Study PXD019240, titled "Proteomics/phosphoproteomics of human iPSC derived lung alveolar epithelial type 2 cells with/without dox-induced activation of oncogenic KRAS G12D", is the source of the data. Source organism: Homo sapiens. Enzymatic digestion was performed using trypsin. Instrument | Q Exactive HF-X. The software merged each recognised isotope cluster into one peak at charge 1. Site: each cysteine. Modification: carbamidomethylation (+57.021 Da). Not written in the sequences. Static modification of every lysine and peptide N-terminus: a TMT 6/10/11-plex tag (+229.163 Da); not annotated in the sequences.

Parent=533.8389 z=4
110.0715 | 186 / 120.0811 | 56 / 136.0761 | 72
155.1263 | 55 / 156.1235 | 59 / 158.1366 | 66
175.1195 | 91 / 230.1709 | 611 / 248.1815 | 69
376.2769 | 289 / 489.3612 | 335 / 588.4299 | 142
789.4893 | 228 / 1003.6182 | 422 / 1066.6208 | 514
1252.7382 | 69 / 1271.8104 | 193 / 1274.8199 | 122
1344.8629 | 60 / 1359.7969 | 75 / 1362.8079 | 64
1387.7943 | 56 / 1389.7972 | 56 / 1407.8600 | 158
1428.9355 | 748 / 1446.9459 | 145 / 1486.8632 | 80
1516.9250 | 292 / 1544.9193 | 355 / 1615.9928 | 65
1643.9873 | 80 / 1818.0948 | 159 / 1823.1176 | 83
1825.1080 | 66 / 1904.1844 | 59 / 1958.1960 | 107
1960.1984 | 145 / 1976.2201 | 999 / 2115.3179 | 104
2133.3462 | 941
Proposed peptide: SKDFKNHVIK (high, 99%)
Explained intensity: 33% | Bonds covered: 5 of 9 | From protein: Sorting nexin-1 (SNX1, Q13596) | Taxon: Homo sapiens | Order taken from the database: S1-D3, F4-N6
Annotation:
110.0715 | 186 "immonium H" / 120.0811 | 56 "immonium F" / 136.0761 | 72 "?"
155.1263 | 55 "?" / 156.1235 | 59 "?" / 158.1366 | 66 "?"
175.1195 | 91 "?" / 230.1709 | 611 "cleaved tag" / 248.1815 | 69 "?"
376.2769 | 289 "y1" / 489.3612 | 335 "y2" / 588.4299 | 142 "y3"
789.4893 | 228 "b3" / 1003.6182 | 422 "?" / 1066.6208 | 514 "?"
1252.7382 | 69 "?" / 1271.8104 | 193 "?" / 1274.8199 | 122 "?"
1344.8629 | 60 "?" / 1359.7969 | 75 "?" / 1362.8079 | 64 "?"
1387.7943 | 56 "?" / 1389.7972 | 56 "?" / 1407.8600 | 158 "b6"
1428.9355 | 748 "?" / 1446.9459 | 145 "?" / 1486.8632 | 80 "?"
1516.9250 | 292 "a7" / 1544.9193 | 355 "b7" / 1615.9928 | 65 "a8"
1643.9873 | 80 "b8" / 1818.0948 | 159 "?" / 1823.1176 | 83 "?"
1825.1080 | 66 "?" / 1904.1844 | 59 "?" / 1958.1960 | 107 "?"
1960.1984 | 145 "?" / 1976.2201 | 999 "?" / 2115.3179 | 104 "?"
2133.3462 | 941 "?"